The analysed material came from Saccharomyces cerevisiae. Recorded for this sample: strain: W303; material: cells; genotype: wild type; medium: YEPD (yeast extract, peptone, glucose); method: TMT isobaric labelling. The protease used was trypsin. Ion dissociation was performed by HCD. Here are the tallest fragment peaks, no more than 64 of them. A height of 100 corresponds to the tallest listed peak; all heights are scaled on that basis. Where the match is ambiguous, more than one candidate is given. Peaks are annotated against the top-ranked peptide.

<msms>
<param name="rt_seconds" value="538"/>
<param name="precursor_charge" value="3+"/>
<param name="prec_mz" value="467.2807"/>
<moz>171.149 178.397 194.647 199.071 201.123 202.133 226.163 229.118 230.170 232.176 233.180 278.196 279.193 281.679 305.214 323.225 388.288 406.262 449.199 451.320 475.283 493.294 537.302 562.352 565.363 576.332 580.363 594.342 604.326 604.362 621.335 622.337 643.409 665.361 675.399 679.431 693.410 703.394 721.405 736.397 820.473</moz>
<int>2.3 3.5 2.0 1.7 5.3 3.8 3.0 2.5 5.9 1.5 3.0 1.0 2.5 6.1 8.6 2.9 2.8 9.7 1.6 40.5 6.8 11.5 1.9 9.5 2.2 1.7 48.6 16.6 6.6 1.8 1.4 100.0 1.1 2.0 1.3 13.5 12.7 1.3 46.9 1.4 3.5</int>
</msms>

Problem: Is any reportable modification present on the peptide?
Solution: Yes, specifically a TMTpro tag on the N-terminus and a TMTpro tag on K7.

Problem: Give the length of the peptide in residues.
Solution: Peptide length = 7 residues.

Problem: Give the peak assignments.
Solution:
y1 +K(+304.21): 451.320
y1^2: 226.163
y2 +E: 580.363
y3 +V: 679.431
b1 +(+304.21)-T: 406.262
b2 +S: 493.294
b3 +E: 622.337
b4 +V: 721.405
b5 +V: 820.473
y2-H2O: 562.352
y2-H2O^2: 281.679
b2-H2O: 475.283
b3-H2O: 604.326
b4-H2O: 703.394
a3: 594.342
a4: 693.410
internal EV-CO: 201.123
internal EV: 229.118
whole tag: 305.214

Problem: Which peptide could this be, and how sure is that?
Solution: (+304.21)-TSEVVEK(+304.21)
Probability correct: 99%

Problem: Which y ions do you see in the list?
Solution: y1, y2 and y3.